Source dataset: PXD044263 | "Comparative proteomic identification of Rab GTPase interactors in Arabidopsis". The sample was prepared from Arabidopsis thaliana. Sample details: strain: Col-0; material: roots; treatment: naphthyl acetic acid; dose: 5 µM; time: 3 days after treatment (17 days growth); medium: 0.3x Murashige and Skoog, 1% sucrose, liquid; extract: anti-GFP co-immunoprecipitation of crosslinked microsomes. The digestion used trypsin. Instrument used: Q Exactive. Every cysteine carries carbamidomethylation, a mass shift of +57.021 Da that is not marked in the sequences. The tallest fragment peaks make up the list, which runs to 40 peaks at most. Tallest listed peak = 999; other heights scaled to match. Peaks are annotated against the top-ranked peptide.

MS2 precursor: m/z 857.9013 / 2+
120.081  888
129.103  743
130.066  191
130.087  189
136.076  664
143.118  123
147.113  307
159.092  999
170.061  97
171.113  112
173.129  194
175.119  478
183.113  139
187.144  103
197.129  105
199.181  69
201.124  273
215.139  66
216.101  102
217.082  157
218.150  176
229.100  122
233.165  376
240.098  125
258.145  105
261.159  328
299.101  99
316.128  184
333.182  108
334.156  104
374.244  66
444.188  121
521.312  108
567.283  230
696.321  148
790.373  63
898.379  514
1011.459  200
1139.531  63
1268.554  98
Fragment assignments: 147.113 y1 | 218.150 y2 | 333.182 y3 | 567.283 y5 | 696.321 y6 | 898.379 y8 | 1011.459 y9 | 1139.531 y10 | 1268.554 y11 | 261.159 b2 | 129.103 y1-H2O | 130.087 y1-NH3 | 201.124 y2-NH3 | 233.165 a2 | 217.082 int ES | 316.128 int WE | 334.156 int FW | 444.188 int WEQ | 120.081 Imm-F | 159.092 Imm-W
Candidates, best first:
* IFWEQISDESFDAK - 99%
Elemental formula: C79H111N17O26
Mass error: -0.3 ppm
Share of listed intensity explained: 66%
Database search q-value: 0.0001
Neutral mass: 1713.788 Da
Order not shown by the fragments: I1-F2, S7-D8, S10-F11